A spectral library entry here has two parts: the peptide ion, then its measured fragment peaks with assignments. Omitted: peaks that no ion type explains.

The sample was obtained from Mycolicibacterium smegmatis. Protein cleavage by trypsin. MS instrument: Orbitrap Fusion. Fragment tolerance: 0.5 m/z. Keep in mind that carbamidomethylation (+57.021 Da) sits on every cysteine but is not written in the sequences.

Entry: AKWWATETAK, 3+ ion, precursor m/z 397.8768
-----
129.11 <0.99> (y1-H2O)
130.09 <1.00> (y1-NH3)
147.15 <0.36> (y1)
159.07 <0.51> (immonium W)
182.10 <0.08> (b2-H2O)
200.17 <0.17> (b2)
218.17 <0.24> (y2)
319.19 <0.25> (y3)
386.22 <0.12> (b3)
430.22 <0.14> (y4-H2O)
448.31 <0.10> (y4)
549.28 <0.17> (y5)
620.32 <0.06> (y6)
-----
Confidence: near certain, 99%

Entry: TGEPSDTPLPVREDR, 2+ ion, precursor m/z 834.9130
-----
141.10 <0.04> (b2-H2O)
157.11 <0.04> (y1-H2O)
158.10 <0.06> (y1-NH3)
175.08 <0.48> (y1)
288.15 <0.05> (b3)
290.18 <0.23> (y2)
385.16 <0.05> (b4)
401.21 <0.08> (y3-H2O)
419.11 <0.04> (y3)
491.39 <0.18> (y8^2)
541.89 <1.00> (y9^2)
587.23 <0.04> (b6)
691.53 <0.58> (y12^2)
754.40 <0.09> (y6-NH3)
771.33 <0.09> (y6)
826.13 <0.24> (precursor-H2O^2)
963.57 <0.04> (y8-H2O)
964.51 <0.13> (y8-NH3)
965.36 <0.04> (y8-NH3 13C)
1082.65 <0.03> (y9)
1267.58 <0.02> (y11-NH3)
1364.64 <0.03> (y12-NH3)
1379.75 <0.02> (b13)
1380.85 <0.02> (b13 13C)
1494.87 <0.04> (b14)
-----
Confidence: near certain, 99%

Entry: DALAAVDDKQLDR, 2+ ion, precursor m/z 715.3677
-----
157.09 <0.19> (y1-H2O)
159.11 <0.21> (a2)
175.11 <0.72> (y1)
187.13 <0.70> (b2)
272.18 <0.12> (a3 or y2-H2O)
300.16 <0.81> (b3)
371.16 <0.52> (b4)
442.23 <0.26> (b5)
494.69 <0.11> (y8^2)
530.32 <0.38> (y9^2)
531.27 <0.16> (y4)
565.76 <0.32> (y10^2)
622.45 <0.27> (y11^2)
659.43 <0.54> (y5)
706.46 <0.15> (precursor-H2O^2)
774.47 <0.32> (y6)
775.44 <0.12> (y6 13C)
871.45 <0.12> (y7-H2O or a9)
889.42 <0.79> (y7)
890.40 <0.20> (y7 13C)
988.54 <0.71> (y8)
989.48 <0.13> (y8 13C)
1042.65 <0.06> (y9-NH3)
1059.60 <1.00> (y9)
1060.61 <0.39> (y9 13C)
1130.62 <0.73> (y10)
1131.64 <0.29> (y10 13C)
-----
Confidence: near certain, 99%

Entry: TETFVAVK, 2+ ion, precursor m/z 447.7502
-----
120.19 <0.05> (immonium F)
129.16 <0.71> (y1-H2O)
147.11 <0.35> (y1)
203.10 <1.00> (a2)
213.13 <0.27> (b2-H2O)
231.04 <0.43> (b2)
246.18 <0.25> (y2)
317.26 <0.43> (y3)
416.34 <0.15> (y4)
563.29 <0.13> (y5)
564.32 <0.04> (y5 13C)
664.42 <0.32> (y6)
665.46 <0.04> (y6 13C)
775.44 <0.05> (y7-H2O)
-----
Confidence: near certain, 99%

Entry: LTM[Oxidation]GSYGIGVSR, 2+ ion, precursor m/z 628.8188
-----
157.05 <0.05> (y1-H2O)
175.15 <0.23> (y1)
187.15 <0.28> (a2)
197.10 <0.10> (b2-H2O)
245.14 <0.05> (y2-NH3)
262.10 <0.22> (y2)
418.31 <0.44> (y4)
419.39 <0.11> (y4 13C)
514.28 <0.36> (y5-NH3)
515.35 <0.11> (y5-NH3 13C)
531.40 <0.29> (y5)
588.35 <0.70> (y6)
589.36 <0.12> (y6 13C)
751.40 <0.54> (y7)
838.48 <0.33> (y8)
895.49 <1.00> (y9)
896.45 <0.14> (b9)
1042.48 <0.18> (y10)
1043.59 <0.10> (y10 13C)
-----
Confidence: near certain, 99%

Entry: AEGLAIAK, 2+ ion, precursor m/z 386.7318
-----
129.13 <0.31> (y1-H2O)
147.12 <0.28> (y1)
173.10 <1.00> (a2)
200.14 <0.16> (y2-H2O)
201.16 <0.31> (b2)
218.19 <0.48> (y2)
230.16 <0.04> (a3)
240.15 <0.04> (b3-H2O)
258.17 <0.09> (b3)
313.27 <0.17> (y3-H2O)
331.32 <0.20> (y3)
353.24 <0.07> (b4-H2O)
402.28 <0.19> (y4)
442.22 <0.08> (b5)
515.38 <0.04> (y5)
572.36 <0.46> (y6)
683.47 <0.03> (y7-H2O)
701.42 <0.03> (y7)
-----
Confidence: near certain, 99%